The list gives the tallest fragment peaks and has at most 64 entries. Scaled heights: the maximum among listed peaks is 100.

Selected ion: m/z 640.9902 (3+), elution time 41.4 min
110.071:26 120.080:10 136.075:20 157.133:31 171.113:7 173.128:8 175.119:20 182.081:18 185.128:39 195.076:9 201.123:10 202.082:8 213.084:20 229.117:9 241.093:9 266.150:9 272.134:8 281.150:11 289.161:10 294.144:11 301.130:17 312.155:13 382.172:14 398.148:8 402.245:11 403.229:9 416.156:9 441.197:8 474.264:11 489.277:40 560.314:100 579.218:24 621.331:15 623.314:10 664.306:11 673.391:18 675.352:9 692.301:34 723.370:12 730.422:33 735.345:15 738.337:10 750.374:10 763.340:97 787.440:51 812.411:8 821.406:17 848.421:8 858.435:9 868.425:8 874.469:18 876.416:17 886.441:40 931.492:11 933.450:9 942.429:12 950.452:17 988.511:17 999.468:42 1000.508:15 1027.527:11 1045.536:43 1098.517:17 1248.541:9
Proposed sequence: HYDYLAIGGGSGGIASINR (prob. 80%) / HYDYIAIGGGSGGIASINR (prob. 20%)
Measured neutral mass: 1919.949 Da
Annotated peaks for the first candidate:
* 110.07 = immonium H
* 136.08 = immonium Y
* 157.13 = int LA-CO
* 171.11 = int IG
* 173.13 = int SI-CO
* 175.12 = y_1
* 185.13 = int LA
* 201.12 = int SI
* 202.08 = int GGS
* 272.13 = y_2-NH3
* 289.16 = y_2
* 301.13 = b_2
* 382.17 = b_6^2+
* 398.15 = b_3-H2O
* 402.25 = y_3
* 416.16 = b_3
* 489.28 = y_4
* 560.31 = y_5
* 579.22 = b_4
* 664.31 = a_5
* 673.39 = y_6
* 692.30 = b_5
* 730.42 = y_7
* 735.35 = a_6
* 763.34 = b_6
* 787.44 = y_8
* 874.47 = y_9
* 876.42 = b_7
* 931.49 = y_10
* 933.45 = b_8
* 988.51 = y_11
* 1027.53 = y_12-H2O
* 1045.54 = y_12

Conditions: Proteins were digested with trypsin. Fragmentation: HCD; instrument: Q Exactive.